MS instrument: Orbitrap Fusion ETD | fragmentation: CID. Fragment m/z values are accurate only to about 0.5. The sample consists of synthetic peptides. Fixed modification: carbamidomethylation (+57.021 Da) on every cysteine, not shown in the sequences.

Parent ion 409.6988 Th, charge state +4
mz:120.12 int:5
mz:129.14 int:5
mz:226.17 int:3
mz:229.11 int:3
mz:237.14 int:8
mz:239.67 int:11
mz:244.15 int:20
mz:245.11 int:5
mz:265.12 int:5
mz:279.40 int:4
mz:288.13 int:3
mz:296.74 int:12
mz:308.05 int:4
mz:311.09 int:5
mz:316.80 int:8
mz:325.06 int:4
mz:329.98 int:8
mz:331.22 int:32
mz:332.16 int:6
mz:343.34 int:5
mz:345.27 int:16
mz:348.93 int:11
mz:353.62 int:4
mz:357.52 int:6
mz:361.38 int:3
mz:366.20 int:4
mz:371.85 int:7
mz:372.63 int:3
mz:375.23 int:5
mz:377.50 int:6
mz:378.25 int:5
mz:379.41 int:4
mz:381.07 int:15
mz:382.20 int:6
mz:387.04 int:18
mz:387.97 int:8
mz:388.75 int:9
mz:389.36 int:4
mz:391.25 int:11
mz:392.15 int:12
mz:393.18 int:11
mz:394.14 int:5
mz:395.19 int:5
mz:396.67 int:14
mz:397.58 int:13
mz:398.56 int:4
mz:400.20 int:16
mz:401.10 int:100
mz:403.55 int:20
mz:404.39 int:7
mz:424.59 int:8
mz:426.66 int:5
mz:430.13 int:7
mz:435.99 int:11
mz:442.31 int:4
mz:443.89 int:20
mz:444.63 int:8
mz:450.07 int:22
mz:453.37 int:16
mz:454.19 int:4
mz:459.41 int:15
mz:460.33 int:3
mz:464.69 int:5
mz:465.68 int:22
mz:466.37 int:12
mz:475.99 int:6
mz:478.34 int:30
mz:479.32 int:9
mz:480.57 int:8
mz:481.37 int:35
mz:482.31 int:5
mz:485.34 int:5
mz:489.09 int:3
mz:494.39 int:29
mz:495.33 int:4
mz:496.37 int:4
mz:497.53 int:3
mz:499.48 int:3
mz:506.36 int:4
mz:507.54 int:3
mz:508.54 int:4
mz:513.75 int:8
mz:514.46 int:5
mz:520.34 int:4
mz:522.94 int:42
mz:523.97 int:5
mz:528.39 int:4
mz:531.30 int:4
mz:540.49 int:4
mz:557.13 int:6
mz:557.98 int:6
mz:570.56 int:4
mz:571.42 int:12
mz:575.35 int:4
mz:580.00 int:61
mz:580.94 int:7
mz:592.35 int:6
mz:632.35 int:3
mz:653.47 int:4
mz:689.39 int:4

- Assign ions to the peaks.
  244.15 y2+; 331.22 y3+; 478.34 y4+; 239.67 y4++; 592.35 y5+; 296.74 y5++; 401.10 b6++; 465.68 b7++; 494.39 b8++; 522.94 b9++; 580.00 b10++; 387.04 b10+++; 120.12 imm F; 479.32 y4+ 13C

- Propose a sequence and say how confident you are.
  HCRLFSEGGNFSPK
Confidence: confident

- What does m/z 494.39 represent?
  What appears at m/z 494.39 is b8++, namely the first 8 residues (HCRLFSEG), charge 2+.